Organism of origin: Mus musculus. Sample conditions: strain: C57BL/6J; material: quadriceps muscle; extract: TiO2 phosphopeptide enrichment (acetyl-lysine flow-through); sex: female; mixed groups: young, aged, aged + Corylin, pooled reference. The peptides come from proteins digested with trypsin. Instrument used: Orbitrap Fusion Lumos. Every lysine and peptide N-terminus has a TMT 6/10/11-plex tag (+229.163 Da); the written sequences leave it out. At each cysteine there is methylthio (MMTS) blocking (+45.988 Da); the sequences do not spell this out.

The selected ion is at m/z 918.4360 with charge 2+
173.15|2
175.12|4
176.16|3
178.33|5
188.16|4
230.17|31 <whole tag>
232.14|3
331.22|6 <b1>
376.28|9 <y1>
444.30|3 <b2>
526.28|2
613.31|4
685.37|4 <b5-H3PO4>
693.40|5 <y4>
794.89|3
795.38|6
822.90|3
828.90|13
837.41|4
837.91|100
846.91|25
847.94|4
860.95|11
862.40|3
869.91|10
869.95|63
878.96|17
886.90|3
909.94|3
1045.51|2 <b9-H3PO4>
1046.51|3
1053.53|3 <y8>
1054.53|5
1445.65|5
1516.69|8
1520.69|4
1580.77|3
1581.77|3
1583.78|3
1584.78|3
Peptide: TLGS[+79.9663]DSTGDTSEK
Confidence: 85%
PTMs: phosphorylation on S4
Elemental formula: C66[13C]8H125N16[15N]2O33P
Theoretical neutral mass: 1834.8603 Da
Precursor mass error: -1.6 ppm
Bond coverage: 5 of 12
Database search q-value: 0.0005
Organism: Mus musculus
Stretches of unproven order: G3-D5, S6-D9, T10-E12